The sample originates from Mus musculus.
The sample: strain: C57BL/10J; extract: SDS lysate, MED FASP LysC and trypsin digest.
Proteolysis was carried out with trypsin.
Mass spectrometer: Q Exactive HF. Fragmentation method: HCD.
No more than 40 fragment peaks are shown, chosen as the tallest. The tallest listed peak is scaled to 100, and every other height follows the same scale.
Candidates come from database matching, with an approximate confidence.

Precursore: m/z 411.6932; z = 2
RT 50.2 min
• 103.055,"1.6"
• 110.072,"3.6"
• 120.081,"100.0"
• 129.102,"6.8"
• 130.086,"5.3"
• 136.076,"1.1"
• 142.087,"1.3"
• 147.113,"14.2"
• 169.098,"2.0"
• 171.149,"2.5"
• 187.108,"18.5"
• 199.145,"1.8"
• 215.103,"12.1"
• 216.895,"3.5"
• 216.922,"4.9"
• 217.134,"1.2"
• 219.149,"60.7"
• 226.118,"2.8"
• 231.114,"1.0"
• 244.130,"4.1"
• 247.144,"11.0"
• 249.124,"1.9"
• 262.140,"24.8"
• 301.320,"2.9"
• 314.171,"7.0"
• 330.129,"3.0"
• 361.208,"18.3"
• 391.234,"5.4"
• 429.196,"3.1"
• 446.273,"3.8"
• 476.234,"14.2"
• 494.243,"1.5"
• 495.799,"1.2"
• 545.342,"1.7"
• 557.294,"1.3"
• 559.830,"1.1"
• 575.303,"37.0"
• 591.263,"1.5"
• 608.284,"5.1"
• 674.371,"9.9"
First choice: DVNCPFK
Conf.: firm
PTMs: none; Chemical formula: C36H55N9O11S; Precursor error: -2.8 ppm; Matched intensity: 46%; Backbone bonds with an ion: 4 of 6; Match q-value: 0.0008; Protein: RNA transcription, translation and transport factor protein (RTRAF, Q9CQE8); Location: 66-72; Order not fixed by the main ion series: D1-V2, P5-F6
Fragment assignments:
imm F: 120.08
a(2): 187.11
y(1): 147.11
y(4)-18: 476.23
b(2): 215.10
y(1)-18: 129.10
y(3): 391.23
y(1)-17: 130.09
y(5): 608.28
y(5)-17: 591.26
y(4): 494.24